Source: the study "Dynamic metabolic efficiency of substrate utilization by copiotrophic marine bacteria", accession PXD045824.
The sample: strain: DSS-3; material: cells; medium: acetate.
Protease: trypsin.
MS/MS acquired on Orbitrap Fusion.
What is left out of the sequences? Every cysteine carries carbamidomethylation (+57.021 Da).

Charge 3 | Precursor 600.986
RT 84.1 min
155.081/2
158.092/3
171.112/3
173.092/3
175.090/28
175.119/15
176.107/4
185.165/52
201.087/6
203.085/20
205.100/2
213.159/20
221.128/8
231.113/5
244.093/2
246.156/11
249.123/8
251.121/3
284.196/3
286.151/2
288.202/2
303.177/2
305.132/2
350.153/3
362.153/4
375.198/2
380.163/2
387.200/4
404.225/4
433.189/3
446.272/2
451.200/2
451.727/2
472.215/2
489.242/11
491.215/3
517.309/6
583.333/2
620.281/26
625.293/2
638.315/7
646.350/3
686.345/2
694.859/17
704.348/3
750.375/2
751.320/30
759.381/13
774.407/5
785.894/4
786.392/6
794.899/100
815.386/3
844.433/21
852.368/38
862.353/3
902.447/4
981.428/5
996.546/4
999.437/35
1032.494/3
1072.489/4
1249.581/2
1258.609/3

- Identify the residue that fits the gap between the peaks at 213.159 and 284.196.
  Between the peaks lies a gap of 71.037, matching alanine (A), for which the residue mass is 71.037.

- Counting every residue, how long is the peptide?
  15 amino acid residues.

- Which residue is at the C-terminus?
  Arginine [R].

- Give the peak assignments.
  y1 +R 175.119; y2 +Q 303.177; y3 +T 404.225; y4 +L 517.309; y5 +E 646.350; y6 +Q 774.407; y8 +EE 1032.494; y10++ +SR 638.315; y11++ +L 694.859; y12++ +E 759.381; y13++ +A 794.899; y14++ +V 844.433; b2 +IV 213.159; b3 +A 284.196; y1-NH3 158.092; y2-NH3 286.151; y3-NH3 387.200; y10-NH3 1258.609; y11-NH3++ 686.345; y12-H2O++ 750.375; y13-H2O++ 785.894; y13-NH3++ 786.392; a2 185.165; VA internal 171.112; AE-CO internal 173.092; AE internal 201.087

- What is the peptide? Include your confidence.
  IVAELSREEQELTQR - 99%

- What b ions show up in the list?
  b2 and b3.

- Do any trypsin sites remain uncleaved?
  Cleavage was missed after R7, for a total of 1.

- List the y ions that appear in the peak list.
  y1, y2, y3, y4, y5, y6, y8, y10, y11, y12, y13 and y14.

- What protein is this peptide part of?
  Outer membrane protein, OmpH family (SPO1671, Q5LSU5, Ruegeria pomeroyi), residues 75 to 89.